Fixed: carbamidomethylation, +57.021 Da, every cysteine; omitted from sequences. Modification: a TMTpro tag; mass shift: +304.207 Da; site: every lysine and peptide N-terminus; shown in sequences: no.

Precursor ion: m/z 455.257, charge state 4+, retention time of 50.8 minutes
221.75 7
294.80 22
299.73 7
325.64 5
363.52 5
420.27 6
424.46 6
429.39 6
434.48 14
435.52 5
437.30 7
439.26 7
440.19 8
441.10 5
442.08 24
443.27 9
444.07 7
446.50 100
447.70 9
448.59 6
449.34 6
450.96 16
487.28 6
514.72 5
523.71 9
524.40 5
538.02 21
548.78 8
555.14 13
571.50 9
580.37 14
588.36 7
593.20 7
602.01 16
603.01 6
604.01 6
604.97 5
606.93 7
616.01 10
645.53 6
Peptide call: HSSQTSNLAHK
Estimated probability: 0.99
Other possibilities: none in contention
Modified residues: only the fixed ones | Molecular formula: C65[13C]14H130N20[15N]4O24 | Theoretical neutral mass: 1817.0041 Da | Cleavages seen: 7 of 10 | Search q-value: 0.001 | Source protein: Cyclin-T1 (CCNT1, O60563) | Position in protein: 547-557 | Protein's organism: Homo sapiens | Residues the ladder does not order: S6-N7, H10-K11
Peak identities: [(294.80, "y2++"), (487.28, "y6++"), (538.02, "y7++"), (602.01, "y8++"), (442.08, "b1"), (523.71, "b7++"), (580.37, "b8++"), (616.01, "b3 or b9++"), (443.27, "b1 isotope")]

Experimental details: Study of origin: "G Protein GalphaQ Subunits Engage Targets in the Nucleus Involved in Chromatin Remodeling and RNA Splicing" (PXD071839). This one is from Homo sapiens. Sample details: strain: HEK293A; material: cells; extract: streptavidin pulldown of biotinylated proteins; multiplexed conditions: Galphaq(Q209L)-TurboID, Galphaq(wild type)-TurboID, TurboID-CaaX control. Digestion of the proteins employed trypsin. Instrument: Orbitrap Fusion (fragmentation by CID). Fragment m/z values are accurate only to about 0.5.